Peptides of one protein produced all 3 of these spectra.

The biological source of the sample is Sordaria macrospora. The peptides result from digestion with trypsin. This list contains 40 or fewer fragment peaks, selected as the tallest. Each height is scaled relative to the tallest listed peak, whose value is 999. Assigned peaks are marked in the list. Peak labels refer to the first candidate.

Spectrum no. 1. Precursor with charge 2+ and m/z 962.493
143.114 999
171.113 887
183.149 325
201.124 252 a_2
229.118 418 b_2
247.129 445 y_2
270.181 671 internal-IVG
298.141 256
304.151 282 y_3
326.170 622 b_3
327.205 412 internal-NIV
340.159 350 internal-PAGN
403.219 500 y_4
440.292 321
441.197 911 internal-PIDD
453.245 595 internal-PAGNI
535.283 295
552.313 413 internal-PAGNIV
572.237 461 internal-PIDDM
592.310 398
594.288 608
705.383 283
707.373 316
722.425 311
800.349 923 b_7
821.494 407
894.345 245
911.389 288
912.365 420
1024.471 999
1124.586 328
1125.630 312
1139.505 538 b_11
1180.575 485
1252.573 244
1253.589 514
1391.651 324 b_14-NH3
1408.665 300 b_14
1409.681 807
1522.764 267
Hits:
  VEPIDDMPAGNIVGLVGID, 99%

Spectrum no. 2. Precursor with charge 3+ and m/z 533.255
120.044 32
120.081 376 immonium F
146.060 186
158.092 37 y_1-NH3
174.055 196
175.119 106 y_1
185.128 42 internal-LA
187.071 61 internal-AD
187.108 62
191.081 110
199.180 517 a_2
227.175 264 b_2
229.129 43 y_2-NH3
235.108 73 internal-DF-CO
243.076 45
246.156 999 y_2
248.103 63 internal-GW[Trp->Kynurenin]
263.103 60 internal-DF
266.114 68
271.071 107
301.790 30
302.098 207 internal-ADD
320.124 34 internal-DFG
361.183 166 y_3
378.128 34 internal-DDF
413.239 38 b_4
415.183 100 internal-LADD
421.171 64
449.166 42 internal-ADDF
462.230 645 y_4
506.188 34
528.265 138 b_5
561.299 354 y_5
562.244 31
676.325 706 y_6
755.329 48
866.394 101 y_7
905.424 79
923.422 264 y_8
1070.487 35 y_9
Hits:
  ILADDFGW[Trp->Kynurenin]DVTDAR, 90%

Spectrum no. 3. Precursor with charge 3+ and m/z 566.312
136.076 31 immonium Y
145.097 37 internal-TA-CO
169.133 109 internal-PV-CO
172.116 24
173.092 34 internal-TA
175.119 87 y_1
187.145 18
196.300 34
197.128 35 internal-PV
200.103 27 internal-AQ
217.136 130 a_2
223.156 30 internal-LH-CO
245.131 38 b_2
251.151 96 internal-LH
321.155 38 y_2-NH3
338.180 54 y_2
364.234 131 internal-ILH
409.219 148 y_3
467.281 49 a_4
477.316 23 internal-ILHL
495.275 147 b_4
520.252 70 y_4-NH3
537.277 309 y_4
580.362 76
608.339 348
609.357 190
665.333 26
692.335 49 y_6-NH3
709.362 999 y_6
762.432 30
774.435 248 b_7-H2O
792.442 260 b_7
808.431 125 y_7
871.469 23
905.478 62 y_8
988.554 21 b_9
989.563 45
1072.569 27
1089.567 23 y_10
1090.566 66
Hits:
  MILHLPSPVTAQAYR, 99%

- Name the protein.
  Elongation factor 2 (SMACR_00852, A0A8S9A7J5).

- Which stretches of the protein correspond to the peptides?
  MILHLPSPVTAQAYR (339-353), VEPIDDMPAGNIVGLVGID (443-461), ILADDFGWDVTDAR (619-632).

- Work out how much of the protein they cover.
  6% of the sequence (48 out of 844 residues).